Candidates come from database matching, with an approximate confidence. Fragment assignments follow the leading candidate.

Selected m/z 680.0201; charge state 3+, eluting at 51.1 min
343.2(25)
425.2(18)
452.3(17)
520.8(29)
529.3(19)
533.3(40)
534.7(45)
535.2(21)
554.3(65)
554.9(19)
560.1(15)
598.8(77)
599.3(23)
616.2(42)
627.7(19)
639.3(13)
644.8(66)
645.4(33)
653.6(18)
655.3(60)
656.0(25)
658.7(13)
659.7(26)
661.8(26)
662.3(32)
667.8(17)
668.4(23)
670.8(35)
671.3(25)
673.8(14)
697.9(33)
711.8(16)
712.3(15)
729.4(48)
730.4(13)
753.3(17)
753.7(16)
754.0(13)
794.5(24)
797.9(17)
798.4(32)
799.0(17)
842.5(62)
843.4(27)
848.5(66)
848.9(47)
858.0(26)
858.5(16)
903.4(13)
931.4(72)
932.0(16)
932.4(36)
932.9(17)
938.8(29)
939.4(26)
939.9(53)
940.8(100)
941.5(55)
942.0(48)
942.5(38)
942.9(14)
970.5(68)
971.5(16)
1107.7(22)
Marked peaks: y3 +PAR (343.2), y5 +GE (529.3), y6 +S (616.2), y7 +L (729.4), y8 +L (842.5), y9 +Q (970.5), y10 +H (1107.7), y10^2 (554.3), y13^2 +C[Carbamidomethyl]TH (753.3), b2 +[TMTpro]-LD (533.3), b4 +C[Carbamidomethyl]T (794.5), b5 +H (931.4), b6^2 +H (534.7), b7^2 +Q (598.8), b8^2 +L (655.3), b9^2 +L (711.8), b12^2 +SGE (848.5), y7 13C (730.4), y8 13C (843.4), y9 13C (971.5)
Interpretation: [TMTpro]-LDC[Carbamidomethyl]THHQLLSGEPAR
How sure: near certain, 99%
PTMs: a TMTpro tag on the N-terminus and carbamidomethylation on C3 | Molecular formula: C80[13C]7H141N25[15N]2O27S | Calculated monoisotopic mass: 2037.0386 Da | Bonds covered: 9 of 14 | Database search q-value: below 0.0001 | Species: Streptomyces formicae | Neutral mass: 2037.038 Da | Residues the ladder does not order: L1-D2, C3-T4, G11-E12, P13-R15

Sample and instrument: Sample from Streptomyces formicae. Proteins were cut into peptides with trypsin. Instrument and fragmentation method: Orbitrap Eclipse, CID. Fragment masses are of low resolution, good to about 0.5 m/z.